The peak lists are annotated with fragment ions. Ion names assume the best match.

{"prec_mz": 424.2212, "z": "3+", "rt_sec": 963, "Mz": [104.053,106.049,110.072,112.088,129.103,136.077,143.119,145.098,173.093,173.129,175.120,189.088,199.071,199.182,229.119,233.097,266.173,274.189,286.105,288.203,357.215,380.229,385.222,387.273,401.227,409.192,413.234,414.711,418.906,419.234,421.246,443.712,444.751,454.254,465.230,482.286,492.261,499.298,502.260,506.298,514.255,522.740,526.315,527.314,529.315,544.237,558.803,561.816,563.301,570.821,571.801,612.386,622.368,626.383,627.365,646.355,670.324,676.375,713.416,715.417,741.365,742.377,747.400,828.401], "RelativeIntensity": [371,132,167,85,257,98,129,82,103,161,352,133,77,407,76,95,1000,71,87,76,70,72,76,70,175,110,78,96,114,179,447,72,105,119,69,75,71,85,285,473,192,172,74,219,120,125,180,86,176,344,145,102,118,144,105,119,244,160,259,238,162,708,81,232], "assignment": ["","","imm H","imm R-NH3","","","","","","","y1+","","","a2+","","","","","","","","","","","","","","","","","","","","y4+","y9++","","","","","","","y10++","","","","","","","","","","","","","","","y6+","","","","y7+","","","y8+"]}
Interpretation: LLDTSASEHAAR [0.95]
Chemical formula: C52H87N17O20
Monoisotopic mass: 1269.6313 Da
Precursor mass error: +8.2 ppm
Explained intensity: 18%
Backbone bonds with an ion: 7 of 11
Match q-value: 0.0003
From protein: ATP synthase gamma chain (atpG, A0A4P6HS73)
Protein positions: 236-247
Neutral mass: 1269.642 Da
Cleavage: one end was not made by the enzyme

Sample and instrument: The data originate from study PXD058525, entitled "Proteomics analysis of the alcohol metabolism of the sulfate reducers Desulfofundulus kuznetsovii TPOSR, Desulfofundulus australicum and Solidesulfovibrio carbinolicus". Recorded for this sample: material: cells; genotype: wild type; treatment: electron donor: methanol; dose: 20 mM; medium: sulfate basal medium with cobalt and vitamin B12; time: mid-exponential phase. Enzymatic digestion was performed using trypsin. Setup: Orbitrap Exploris 480, HCD.